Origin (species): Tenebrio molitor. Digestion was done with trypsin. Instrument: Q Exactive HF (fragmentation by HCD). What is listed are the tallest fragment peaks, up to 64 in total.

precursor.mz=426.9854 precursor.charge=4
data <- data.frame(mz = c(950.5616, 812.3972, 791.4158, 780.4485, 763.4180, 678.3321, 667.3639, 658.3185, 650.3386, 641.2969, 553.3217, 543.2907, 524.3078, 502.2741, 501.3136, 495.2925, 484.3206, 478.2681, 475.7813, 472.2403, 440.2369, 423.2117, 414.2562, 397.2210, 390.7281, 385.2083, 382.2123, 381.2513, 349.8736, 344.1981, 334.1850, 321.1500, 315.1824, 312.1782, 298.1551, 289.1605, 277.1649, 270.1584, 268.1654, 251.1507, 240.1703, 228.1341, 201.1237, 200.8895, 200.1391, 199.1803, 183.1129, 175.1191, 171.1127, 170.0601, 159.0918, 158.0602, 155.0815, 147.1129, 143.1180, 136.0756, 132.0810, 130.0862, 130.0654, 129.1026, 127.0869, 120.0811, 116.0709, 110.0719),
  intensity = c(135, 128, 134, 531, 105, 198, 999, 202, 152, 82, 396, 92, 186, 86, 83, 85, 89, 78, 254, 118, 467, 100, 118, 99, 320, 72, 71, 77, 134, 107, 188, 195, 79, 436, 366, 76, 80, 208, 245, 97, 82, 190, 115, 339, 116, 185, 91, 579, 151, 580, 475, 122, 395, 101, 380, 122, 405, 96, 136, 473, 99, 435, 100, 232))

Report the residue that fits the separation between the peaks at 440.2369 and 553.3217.
Observed 113.0848, residue mass 113.0841, matched to leucine or isoleucine (L/I).

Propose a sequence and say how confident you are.
WKVEDPGIINLQHR - 99%

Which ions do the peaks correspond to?
110.0719 [immonium H] | 127.0869 [internal PG-CO] | 143.1180 [internal GI-CO] | 155.0815 [internal PG] | 159.0918 [immonium W] | 171.1127 [internal GI] | 175.1191 [y1] | 200.1391 [internal IN-CO] | 228.1341 [internal IN] | 268.1654 [internal PGI] | 277.1649 [y4^2] | 298.1551 [b2-NH3] | 312.1782 [y2] | 315.1824 [b2] | 321.1500 [b5-NH3^2] | 334.1850 [y5^2] | 349.8736 [y9^3] | 381.2513 [internal PGII] | 382.2123 [y6-NH3^2] | 390.7281 [y6^2] | 397.2210 [b3-NH3] | 423.2117 [y3-NH3] | 440.2369 [y3] | 472.2403 [internal KVED] | 475.7813 [y8^2] | 495.2925 [internal PGIIN] | 524.3078 [y9^2] | 543.2907 [b4] | 553.3217 [y4] | 641.2969 [b5-NH3] | 650.3386 [y5-NH3] | 658.3185 [b5] | 667.3639 [y5] | 763.4180 [y6-NH3] | 780.4485 [y6] | 812.3972 [b7] | 950.5616 [y8]

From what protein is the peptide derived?
Attacin C-terminal domain-containing protein (GEV33_002240, A0A8J6LPJ2), residues 38 to 51; number of other genes with the same peptide: 2.

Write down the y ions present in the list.
y1, y2, y3, y4, y5, y6, y8 and y9.

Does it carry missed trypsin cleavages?
n = 1; after K2.